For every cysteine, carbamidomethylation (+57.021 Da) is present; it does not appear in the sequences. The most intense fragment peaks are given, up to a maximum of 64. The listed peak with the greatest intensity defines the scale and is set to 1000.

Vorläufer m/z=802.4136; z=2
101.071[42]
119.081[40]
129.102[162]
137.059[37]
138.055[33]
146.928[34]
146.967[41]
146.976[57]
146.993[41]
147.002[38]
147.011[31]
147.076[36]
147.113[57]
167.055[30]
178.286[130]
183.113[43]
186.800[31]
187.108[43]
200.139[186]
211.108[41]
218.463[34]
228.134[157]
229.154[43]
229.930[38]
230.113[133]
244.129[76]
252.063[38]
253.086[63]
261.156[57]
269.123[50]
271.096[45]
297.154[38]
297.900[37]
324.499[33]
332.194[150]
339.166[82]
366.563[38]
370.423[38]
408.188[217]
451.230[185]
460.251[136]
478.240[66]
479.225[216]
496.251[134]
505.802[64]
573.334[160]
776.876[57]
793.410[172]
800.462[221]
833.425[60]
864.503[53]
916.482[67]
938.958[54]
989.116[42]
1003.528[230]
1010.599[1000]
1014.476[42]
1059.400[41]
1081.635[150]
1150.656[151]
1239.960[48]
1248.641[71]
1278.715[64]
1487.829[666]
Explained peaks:
y1 147.113
y2 261.156
y3 332.194
y4 460.251
y5 573.334
y7 800.462
y9 1010.599
y9 2+ 505.802
y10 1081.635
y11 1248.641
b2 228.134
y1-H2O 129.102
y2-NH3 244.129
y11-H3PO4 1150.656
y12-H3PO4 1278.715
b2-NH3 211.108
b3-NH3 339.166
b5-H3PO4 496.251
a1 101.071
a2 200.139
parent-H2O 2+ 793.410
Interpretation: QVQS(ph)APINILQANK - 99%
Modified residues: phosphorylation on S4; Theoretical neutral mass: 1602.8131 Da; Cleavages seen: 10 of 13; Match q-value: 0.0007; From protein: Uncharacterized protein (A0A913XN62); Location: 138-151; Taxon: Exaiptasia diaphana; Residues the ladder does not order: Q1-V2, P6-I7, N8-I9

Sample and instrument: Derived from Exaiptasia diaphana. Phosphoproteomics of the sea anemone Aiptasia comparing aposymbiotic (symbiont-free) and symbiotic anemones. Proteins were digested with trypsin. Fragment peaks have been charge-reduced to 1+ wherever their charge could be determined.